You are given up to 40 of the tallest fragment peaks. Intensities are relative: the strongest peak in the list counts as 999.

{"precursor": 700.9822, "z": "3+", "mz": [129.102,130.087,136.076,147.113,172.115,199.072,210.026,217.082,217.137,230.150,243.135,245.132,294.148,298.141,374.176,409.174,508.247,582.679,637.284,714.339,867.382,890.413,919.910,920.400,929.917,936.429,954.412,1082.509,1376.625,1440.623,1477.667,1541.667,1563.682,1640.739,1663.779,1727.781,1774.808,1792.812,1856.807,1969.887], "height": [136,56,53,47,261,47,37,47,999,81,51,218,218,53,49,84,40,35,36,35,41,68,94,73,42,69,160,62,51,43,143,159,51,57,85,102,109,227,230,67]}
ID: MIESVTDN(deam)QKSTEEVDM(ox)K
Confidence in the match: 0.70
Also possible: MIESVTDNQ(deam)KSTEEVDM(ox)K (prob. 0.25)
Taxon: Homo sapiens
Marked peaks for the first candidate:
ion	m/z
a2	217.137
y16	1856.807
y16-CH4SO	1792.812
y2	294.148
b2	245.132
y8	954.412
y13	1541.667
y13-CH4SO	1477.667
y1-H2O	129.102
y15	1727.781
y16-H2O++	919.910
y15-CH4SO	1663.779
y3	409.174
y2-CH4SO	230.150
y16-NH3++	920.400
y8-CH4SO	890.413
y17	1969.887
y9	1082.509
y14	1640.739
y1-NH3	130.087
y12-CH4SO	1376.625
internal-IE	243.135
b3	374.176
internal-ES-H2O	199.072
internal-ES	217.082
y1	147.113
y12	1440.623
y7	867.382
y4	508.247
y5	637.284

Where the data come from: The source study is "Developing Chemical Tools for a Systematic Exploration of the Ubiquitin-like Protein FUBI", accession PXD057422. The sample analysed here came from Homo sapiens. The sample: strain: HEK293T; material: cell lysate pulldown; extract: neutravidin affinity pulldown. The digesting enzyme was trypsin. Recorded on Orbitrap Exploris 480. The peak lists were processed by MaxQuant, which moves fragments of known charge to their 1+ m/z.